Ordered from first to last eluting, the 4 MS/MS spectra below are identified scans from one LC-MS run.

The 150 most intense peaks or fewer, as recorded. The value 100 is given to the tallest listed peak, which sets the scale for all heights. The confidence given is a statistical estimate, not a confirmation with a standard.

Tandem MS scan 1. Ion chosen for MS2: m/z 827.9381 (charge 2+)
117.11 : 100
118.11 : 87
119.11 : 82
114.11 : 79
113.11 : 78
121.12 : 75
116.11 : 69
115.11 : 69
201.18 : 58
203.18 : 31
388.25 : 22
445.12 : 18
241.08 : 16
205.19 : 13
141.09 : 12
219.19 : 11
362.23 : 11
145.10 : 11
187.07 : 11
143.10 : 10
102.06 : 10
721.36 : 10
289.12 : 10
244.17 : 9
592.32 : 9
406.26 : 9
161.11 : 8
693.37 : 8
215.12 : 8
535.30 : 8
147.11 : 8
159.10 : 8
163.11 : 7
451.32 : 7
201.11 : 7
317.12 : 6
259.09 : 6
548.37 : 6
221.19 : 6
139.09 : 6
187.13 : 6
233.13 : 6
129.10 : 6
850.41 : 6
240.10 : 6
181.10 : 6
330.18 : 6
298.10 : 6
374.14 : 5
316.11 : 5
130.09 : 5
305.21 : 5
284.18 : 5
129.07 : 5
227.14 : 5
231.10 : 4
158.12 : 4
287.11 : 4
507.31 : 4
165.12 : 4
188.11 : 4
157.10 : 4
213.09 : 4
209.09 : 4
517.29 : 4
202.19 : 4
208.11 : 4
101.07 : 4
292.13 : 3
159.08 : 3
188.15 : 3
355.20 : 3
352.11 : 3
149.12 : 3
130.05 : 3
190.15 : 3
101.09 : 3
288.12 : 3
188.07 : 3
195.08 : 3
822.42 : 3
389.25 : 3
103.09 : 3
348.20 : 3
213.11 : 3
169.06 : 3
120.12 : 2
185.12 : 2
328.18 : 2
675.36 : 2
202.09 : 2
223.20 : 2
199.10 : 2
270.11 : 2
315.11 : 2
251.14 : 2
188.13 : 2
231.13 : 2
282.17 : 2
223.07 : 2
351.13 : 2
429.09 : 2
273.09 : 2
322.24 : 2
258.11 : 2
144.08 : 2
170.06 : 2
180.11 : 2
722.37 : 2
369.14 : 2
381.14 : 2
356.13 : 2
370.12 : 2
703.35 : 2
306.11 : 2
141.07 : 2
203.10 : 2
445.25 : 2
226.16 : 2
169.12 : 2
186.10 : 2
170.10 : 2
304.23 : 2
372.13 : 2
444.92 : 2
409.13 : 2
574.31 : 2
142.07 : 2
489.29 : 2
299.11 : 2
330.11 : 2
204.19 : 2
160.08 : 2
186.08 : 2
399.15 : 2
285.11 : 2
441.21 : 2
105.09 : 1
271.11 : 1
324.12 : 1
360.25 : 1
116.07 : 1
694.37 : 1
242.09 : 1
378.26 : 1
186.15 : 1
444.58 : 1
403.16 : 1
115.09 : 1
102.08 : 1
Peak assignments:
mz,ion
101.07,immonium Q
102.06,immonium E
113.11,reporter
114.11,reporter
115.11,reporter
116.11,reporter
117.11,reporter
118.11,reporter
119.11,reporter
120.12,reporter
121.12,reporter
305.21,intact tag
378.26,a1+
406.26,b1+
451.32,y1+
507.31,a2+
517.29,b2-H2O+
535.30,b2+
548.37,y2+
574.31,b3-H2O+
592.32,b3+
693.37,a4+
694.37,a4+ M+1
703.35,b4-H2O+
721.36,b4+
722.37,b4+ M+1
822.42,a5+
850.41,b5+
First choice: [iTRAQ8plex]-TEGEEEQPK[iTRAQ8plex]
Probability correct: 90%
Molecular formula: C56[13C]14H115N17[15N]2O26
Explained intensity: 56%
Bonds covered: 7 of 8
Residues the ladder does not order: E6-Q7

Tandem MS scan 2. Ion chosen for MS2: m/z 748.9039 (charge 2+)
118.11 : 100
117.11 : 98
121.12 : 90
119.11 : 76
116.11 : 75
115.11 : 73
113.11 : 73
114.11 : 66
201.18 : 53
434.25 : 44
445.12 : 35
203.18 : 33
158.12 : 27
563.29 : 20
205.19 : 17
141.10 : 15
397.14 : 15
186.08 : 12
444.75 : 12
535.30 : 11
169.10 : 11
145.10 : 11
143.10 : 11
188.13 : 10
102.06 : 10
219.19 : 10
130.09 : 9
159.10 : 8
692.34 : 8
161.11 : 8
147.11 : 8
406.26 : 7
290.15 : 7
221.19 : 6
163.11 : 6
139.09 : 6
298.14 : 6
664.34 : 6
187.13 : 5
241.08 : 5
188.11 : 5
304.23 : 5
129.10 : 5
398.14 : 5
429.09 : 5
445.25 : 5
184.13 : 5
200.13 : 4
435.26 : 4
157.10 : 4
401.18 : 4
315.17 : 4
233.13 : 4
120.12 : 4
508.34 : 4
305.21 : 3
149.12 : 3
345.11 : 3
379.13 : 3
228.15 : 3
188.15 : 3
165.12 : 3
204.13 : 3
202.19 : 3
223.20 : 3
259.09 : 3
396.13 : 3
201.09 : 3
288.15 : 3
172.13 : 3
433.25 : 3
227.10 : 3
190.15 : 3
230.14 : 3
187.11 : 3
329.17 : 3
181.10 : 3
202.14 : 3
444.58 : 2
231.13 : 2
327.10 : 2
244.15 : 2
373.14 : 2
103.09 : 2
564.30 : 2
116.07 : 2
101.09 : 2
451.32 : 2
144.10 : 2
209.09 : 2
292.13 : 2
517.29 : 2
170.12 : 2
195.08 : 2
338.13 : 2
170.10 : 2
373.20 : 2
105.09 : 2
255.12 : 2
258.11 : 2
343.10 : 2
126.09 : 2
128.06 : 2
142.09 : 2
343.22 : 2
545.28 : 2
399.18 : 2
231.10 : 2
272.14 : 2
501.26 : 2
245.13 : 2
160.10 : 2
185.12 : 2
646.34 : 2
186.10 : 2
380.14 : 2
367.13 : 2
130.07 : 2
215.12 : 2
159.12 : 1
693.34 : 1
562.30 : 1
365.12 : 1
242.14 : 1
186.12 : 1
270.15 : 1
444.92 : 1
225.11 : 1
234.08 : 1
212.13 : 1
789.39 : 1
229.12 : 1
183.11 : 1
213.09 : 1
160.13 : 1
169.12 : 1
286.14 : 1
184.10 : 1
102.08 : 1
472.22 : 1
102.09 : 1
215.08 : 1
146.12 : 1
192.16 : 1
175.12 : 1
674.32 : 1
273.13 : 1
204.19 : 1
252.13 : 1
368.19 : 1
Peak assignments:
mz,ion
102.06,immonium E
113.11,reporter
114.11,reporter
115.11,reporter
116.11,reporter
117.11,reporter
118.11,reporter
119.11,reporter
120.12,reporter
121.12,reporter
305.21,intact tag
406.26,a1+
434.25,b1+
435.26,b1+ M+1
451.32,y1+
508.34,y2+
535.30,a2+
545.28,b2-H2O+
563.29,b2+
564.30,b2+ M+1
664.34,a3+
674.32,b3-H2O+
692.34,b3+
693.34,b3+ M+1
789.39,b4+
First choice: [iTRAQ8plex]-EEEPAEGK[iTRAQ8plex]
Probability correct: 99%
Molecular formula: C50[13C]14H105N15[15N]2O23
Explained intensity: 58%
Bonds covered: 6 of 7
Residues the ladder does not order: A5-E6

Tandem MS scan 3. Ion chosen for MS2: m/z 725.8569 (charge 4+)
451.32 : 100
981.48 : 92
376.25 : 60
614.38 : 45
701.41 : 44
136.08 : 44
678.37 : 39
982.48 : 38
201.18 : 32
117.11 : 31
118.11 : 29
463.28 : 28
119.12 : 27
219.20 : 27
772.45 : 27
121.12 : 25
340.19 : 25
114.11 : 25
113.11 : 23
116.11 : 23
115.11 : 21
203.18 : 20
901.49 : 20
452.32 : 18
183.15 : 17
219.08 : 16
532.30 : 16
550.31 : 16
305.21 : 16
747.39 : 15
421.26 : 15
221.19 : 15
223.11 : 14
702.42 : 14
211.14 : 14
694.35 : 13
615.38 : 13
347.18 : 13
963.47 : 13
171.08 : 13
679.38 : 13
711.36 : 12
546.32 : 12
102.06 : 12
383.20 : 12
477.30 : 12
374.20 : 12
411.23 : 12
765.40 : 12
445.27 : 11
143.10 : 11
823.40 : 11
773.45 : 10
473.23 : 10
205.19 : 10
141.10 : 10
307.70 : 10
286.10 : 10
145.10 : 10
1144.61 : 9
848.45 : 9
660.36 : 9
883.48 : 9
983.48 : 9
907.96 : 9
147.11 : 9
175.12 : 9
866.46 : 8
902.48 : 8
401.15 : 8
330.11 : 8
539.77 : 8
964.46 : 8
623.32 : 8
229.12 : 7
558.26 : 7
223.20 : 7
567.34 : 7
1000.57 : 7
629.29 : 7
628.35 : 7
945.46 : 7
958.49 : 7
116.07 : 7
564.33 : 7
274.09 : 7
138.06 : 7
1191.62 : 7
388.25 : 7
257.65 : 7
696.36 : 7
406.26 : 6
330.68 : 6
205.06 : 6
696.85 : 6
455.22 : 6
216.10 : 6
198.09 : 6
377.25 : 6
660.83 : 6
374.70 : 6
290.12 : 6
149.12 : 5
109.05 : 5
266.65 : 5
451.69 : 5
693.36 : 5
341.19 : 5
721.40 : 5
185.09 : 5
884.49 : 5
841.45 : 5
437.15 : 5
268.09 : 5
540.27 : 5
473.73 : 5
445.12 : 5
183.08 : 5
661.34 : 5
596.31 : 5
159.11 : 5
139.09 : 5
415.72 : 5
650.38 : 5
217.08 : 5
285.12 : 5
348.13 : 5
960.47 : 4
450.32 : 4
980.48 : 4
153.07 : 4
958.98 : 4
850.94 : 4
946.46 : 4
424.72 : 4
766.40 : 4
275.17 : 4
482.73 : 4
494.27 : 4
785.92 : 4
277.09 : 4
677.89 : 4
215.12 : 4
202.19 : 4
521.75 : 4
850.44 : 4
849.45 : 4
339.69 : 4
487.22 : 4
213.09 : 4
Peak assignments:
mz,ion
102.06,immonium E
113.11,reporter
114.11,reporter
115.11,reporter
116.11,reporter
117.11,reporter
118.11,reporter
119.12,reporter
121.12,reporter
136.08,immonium Y
183.15,int. PL-CO
185.09,int. DP-CO
198.09,int. SQ-H2O
205.06,int. M[Oxidation]G
211.14,int. PL
213.09,int. DP
216.10,int. SQ
217.08,int. TD
219.08,int. AM[Oxidation]
229.12,int. VE
290.12,int. AM[Oxidation]A
305.21,intact tag
307.70,y2++
330.11,int. EAM[Oxidation]-H2O
340.19,int. PLE
341.19,int. PLE M+1
348.13,int. EAM[Oxidation]
376.25,b1+
377.25,b1+ M+1
411.23,int. PLEA
437.15,int. AM[Oxidation]AM[Oxidation]
445.27,b2-H2O+
451.32,y1+
452.32,y1+ M+1
455.22,int. DPLE
463.28,b2+
532.30,b3-H2O+
550.31,b3+
558.26,int. PLEAM[Oxidation]
614.38,y2+
615.38,y2+ M+1
629.29,int. PLEAM[Oxidation]A
650.38,a4+
660.36,b4-H2O+
678.37,b4+
679.38,b4+ M+1
701.41,y3+
702.42,y3+ M+1
747.39,b5-H2O+
765.40,b5+
766.40,b5+ M+1
772.45,y4+
773.45,y4+ M+1
848.45,b6-H2O+
849.45,b6-H2O+ M+1
850.44,b6-H2O+ M+2
866.46,b6+
883.48,y5-H2O+
884.49,y5-H2O+ M+1
901.49,y5+
902.48,y5+ M+1
960.47,y15++
963.47,b7-H2O+
964.46,b7-H2O+ M+1
981.48,b7+
982.48,b7+ M+1
983.48,b7+ M+2
1000.57,y6+
1144.61,y8+
1191.62,b9+
First choice: [iTRAQ8plex]-ASSQSTDPLEAM[Oxidation]AM[Oxidation]GSVEASYK[iTRAQ8plex]
Probability correct: 99%
Molecular formula: C107[13C]14H198N30[15N]2O45S2
Explained intensity: 66%
Bonds covered: 15 of 21
Residues the ladder does not order: P8-L9, E10-M14, G15-S16

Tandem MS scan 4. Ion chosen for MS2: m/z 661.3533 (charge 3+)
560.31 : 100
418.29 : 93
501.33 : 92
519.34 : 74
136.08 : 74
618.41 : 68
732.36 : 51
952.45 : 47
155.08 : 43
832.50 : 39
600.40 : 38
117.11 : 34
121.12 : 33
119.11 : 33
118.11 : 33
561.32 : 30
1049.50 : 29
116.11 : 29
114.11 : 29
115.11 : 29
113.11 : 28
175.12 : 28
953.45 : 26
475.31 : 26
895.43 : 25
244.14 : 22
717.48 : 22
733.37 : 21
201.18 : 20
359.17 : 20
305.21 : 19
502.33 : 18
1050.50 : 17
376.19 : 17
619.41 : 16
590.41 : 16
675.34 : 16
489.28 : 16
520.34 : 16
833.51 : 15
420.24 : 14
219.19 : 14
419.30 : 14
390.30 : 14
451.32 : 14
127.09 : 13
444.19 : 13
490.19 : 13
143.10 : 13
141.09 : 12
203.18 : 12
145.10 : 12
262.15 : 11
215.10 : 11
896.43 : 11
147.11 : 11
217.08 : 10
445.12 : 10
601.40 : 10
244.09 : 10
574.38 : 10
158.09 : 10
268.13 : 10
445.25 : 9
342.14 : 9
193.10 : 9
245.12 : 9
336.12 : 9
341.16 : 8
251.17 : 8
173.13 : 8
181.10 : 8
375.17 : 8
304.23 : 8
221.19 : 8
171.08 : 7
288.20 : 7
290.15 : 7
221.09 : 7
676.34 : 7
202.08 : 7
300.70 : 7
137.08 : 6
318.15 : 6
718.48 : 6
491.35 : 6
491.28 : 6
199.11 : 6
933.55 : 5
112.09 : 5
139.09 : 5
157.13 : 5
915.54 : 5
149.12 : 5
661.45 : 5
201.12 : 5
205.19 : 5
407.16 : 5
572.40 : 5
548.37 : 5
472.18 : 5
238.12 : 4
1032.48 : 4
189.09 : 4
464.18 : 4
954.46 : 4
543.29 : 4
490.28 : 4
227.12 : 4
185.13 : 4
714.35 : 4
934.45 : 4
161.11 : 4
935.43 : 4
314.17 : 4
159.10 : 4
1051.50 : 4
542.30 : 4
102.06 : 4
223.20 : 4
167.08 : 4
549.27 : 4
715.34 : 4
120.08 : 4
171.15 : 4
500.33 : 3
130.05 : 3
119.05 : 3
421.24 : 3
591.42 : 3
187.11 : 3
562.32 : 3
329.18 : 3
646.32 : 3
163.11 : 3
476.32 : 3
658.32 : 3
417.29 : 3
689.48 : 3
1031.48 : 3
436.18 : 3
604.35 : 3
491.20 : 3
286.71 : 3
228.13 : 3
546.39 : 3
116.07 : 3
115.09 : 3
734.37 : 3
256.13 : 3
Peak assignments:
mz,ion
112.09,immonium R-NH3
113.11,reporter
114.11,reporter
115.11,reporter
116.11,reporter
117.11,reporter
118.11,reporter
119.11,reporter
121.12,reporter
127.09,int. PG-CO
136.08,immonium Y
137.08,immonium Y M+1
155.08,int. PG
157.13,int. AI-CO
158.09,y1-NH3+
173.13,int. TV-CO
175.12,y1+
181.10,int. TP-H2O
185.13,int. AI
187.11,int. VD-CO
189.09,int. DT-CO
193.10,int. GY-CO
199.11,int. TP
201.12,int. TV
202.08,int. NS
215.10,int. VD
217.08,int. DT
221.09,int. GY
228.13,int. IN
238.12,int. TPG-H2O
244.09,int. GDA
244.14,y2-H2O+
245.12,y2-NH3+
256.13,int. TPG
262.15,y2+
305.21,intact tag
314.17,int. VVD
318.15,int. PGY
336.12,int. YGD
359.17,y3-NH3+
375.17,int. PGYG
376.19,y3+
390.30,a1+
407.16,int. YGDA
418.29,b1+
419.30,b1+ M+1
489.28,y4+
490.19,int. PGYGD
490.28,y4+ M+1
491.20,int. PGYGD M+1
491.35,a2+
501.33,b2-H2O+
502.33,b2-H2O+ M+1
519.34,b2+
520.34,b2+ M+1
542.30,y5-H2O+
543.29,y5-NH3+
560.31,y5+
561.32,y5+ M+1
562.32,y5+ M+2
590.41,a3+
591.42,a3+ M+1
600.40,b3-H2O+
601.40,b3-H2O+ M+1
618.41,b3+
619.41,b3+ M+1
658.32,y6-NH3+
675.34,y6+
676.34,y6+ M+1
689.48,a4+
714.35,y7-H2O+
715.34,y7-NH3+
717.48,b4+
718.48,b4+ M+1
732.36,y7+
733.37,y7+ M+1
734.37,y7+ M+2
832.50,b5+
833.51,b5+ M+1
895.43,y8+
896.43,y8+ M+1
915.54,b6-H2O+
933.55,b6+
935.43,y9-NH3+
952.45,y9+
953.45,y9+ M+1
954.46,y9+ M+2
1031.48,y10-H2O+
1032.48,y10-NH3+
1049.50,y10+
1050.50,y10+ M+1
1051.50,y10+ M+2
First choice: [iTRAQ8plex]-LTVVDTPGYGDAINSR
Probability correct: 99%
Molecular formula: C79[13C]7H140N23[15N]O29
Explained intensity: 81%
Bonds covered: 15 of 15
Residues the ladder does not order: none

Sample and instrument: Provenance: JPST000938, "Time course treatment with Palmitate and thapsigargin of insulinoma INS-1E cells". This one is from Rattus rattus. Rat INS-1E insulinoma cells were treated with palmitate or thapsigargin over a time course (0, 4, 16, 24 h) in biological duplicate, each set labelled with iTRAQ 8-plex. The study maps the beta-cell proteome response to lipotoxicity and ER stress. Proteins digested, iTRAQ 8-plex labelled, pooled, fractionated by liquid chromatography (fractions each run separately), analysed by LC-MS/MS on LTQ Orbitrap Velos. Sample conditions: material: INS-1E insulinoma cells; strain: INS-1E. Enzymatic digestion was performed using trypsin. The instrument was LTQ Orbitrap Velos, and the fragmentation method was HCD.